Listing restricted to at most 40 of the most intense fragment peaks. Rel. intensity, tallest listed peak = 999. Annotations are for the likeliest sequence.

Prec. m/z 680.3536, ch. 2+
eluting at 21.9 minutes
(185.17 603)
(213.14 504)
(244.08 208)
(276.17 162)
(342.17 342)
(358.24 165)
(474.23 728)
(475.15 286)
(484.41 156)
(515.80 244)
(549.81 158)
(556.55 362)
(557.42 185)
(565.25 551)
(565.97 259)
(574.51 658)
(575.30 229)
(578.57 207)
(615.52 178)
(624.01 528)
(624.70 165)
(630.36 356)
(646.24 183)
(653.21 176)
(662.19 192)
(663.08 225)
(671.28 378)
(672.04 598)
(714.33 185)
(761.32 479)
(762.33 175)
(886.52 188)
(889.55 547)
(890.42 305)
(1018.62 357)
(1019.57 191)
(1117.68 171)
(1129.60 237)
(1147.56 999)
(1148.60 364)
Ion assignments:
mz,ion
276.17,y(2) +EK
474.23,y(4) +PT
575.30,y(5) +T
646.24,y(6) +A
761.32,y(7) +D
889.55,y(8) +K
1018.62,y(9) +E
1147.56,y(10) +E
574.51,y(10)^2
624.01,y(11)^2 +V
213.14,b(2) +IV
342.17,b(3) +E
714.33,b(6) +EKD
886.52,b(8) +AT
1129.60,y(10)-H2O
185.17,a(2)
671.28,prec-H2O^2
475.15,y(4) M+1
762.33,y(7) M+1
890.42,y(8) M+1
1019.57,y(9) M+1
1148.60,y(10) M+1
Best candidate: IVEEKDATPTEK
Posterior probability: 0.99
Precursor error: -0.2 ppm; Bonds covered: 9 of 11; Residues the ladder does not order: P9-T10, E11-K12

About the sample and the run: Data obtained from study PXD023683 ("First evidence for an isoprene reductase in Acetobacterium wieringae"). Recorded for this sample: organism: enrichment culture (Acetobacterium wieringae and Comamonas sp.); material: cells; medium: H2/bicarbonate minimal medium; treatment: no isoprene; time: 10 days. Protein digestion was performed with trypsin. MS instrument: Orbitrap Fusion Lumos | fragmentation: HCD. Low-resolution MS/MS; allow 0.5 m/z on fragment masses.